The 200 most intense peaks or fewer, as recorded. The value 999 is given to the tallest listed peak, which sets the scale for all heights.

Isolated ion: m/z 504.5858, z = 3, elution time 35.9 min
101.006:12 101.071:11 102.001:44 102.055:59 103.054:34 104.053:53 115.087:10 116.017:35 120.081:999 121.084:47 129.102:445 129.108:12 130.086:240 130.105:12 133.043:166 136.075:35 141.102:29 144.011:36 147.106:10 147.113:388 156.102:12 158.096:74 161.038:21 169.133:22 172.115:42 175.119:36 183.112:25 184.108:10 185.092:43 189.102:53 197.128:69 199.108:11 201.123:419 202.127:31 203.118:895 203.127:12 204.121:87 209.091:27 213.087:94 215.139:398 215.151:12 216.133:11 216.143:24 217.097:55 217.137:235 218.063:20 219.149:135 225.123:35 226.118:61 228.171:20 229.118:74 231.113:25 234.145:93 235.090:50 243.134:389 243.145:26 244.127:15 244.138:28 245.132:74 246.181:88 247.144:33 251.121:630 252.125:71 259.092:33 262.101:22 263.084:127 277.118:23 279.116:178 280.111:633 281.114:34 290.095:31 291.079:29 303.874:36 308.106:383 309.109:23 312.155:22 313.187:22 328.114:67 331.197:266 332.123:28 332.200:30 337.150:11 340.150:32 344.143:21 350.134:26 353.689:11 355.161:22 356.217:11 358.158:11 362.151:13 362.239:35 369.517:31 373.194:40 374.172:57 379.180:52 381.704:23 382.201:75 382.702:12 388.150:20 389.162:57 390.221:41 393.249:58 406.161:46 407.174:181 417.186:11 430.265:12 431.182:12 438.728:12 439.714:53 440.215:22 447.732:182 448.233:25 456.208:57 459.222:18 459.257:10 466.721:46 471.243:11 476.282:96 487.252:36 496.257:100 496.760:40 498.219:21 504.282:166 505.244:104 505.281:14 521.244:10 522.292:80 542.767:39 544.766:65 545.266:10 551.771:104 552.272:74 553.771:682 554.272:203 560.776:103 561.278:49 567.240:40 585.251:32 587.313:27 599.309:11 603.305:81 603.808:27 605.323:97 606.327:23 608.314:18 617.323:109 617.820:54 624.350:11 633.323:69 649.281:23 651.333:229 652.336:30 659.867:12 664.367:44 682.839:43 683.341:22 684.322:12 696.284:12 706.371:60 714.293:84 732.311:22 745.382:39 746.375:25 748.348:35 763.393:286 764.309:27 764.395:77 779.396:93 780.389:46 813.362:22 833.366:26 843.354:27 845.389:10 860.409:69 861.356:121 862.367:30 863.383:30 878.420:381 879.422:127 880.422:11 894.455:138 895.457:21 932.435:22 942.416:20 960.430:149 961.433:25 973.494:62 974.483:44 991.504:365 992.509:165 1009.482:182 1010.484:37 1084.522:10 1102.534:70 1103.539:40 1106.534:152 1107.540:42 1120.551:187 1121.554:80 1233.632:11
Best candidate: FMIELDGTENKSK - 99%
Modifications: none
Formula: C65H106N16O23S
Calculated mass: 1510.7337 Da
Mass error: +1.2 ppm
Matched intensity: 39%
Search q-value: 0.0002
Source protein: Beta-enolase (ENO3, P13929)
Taxon: Homo sapiens
Fragment ions: 147.113 = y1, 234.145 = y2, 362.239 = y3, 476.282 = y4, 605.323 = y5, 706.371 = y6, 353.689 = y6^2, 763.393 = y7, 382.201 = y7^2, 878.420 = y8, 439.714 = y8^2, 991.504 = y9, 496.257 = y9^2, 1120.551 = y10, 560.776 = y10^2, 1233.632 = y11, 617.323 = y11^2, 682.839 = y12^2, 279.116 = b2, 521.244 = b4, 129.102 = y1-H2O, 130.086 = y1-NH3, 216.133 = y2-H2O, 459.257 = y4-NH3, 587.313 = y5-H2O, 745.382 = y7-H2O, 373.194 = y7-H2O^2, 860.409 = y8-H2O, 973.494 = y9-H2O, 974.483 = y9-NH3, 487.252 = y9-H2O^2, 1102.534 = y10-H2O, 551.771 = y10-H2O^2, 608.314 = y11-H2O^2, 251.121 = a2, 340.150 = int. ELD-H2O, 356.217 = int. IEL, 358.158 = int. ELD, 374.172 = int. MIE, 459.222 = int. ENKS, 471.243 = int. IELD, 102.055 = imm E, 104.053 = imm M, 120.081 = imm F, 121.084 = imm F 13C, 130.105 = y1-H2O 13C, 252.125 = a2 13C, 382.702 = y7^2 13C, 440.215 = y8^2 13C, 496.760 = y9^2 13C, 552.272 = y10-H2O^2 13C, 561.278 = y10^2 13C, 606.327 = y5 13C, 617.820 = y11^2 13C, 683.341 = y12^2 13C, 764.395 = y7 13C, 879.422 = y8 13C, 880.422 = y8 13C2, 992.509 = y9 13C, 1103.539 = y10-H2O 13C, 1121.554 = y10 13C
Likely also present: DIDSFVPSK (2+, m/z 504.26): 229.118 = b2, 331.197 = y3, 344.143 = b3, 430.265 = y4, 664.367 = y6, 779.396 = y7

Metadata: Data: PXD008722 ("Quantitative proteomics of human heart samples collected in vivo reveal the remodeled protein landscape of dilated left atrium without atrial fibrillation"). Sample: Homo sapiens. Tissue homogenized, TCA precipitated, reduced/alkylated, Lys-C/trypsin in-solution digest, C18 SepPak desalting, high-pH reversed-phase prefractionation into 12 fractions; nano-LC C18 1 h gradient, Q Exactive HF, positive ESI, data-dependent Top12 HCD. Protease used: trypsin. Acquired with HCD fragmentation.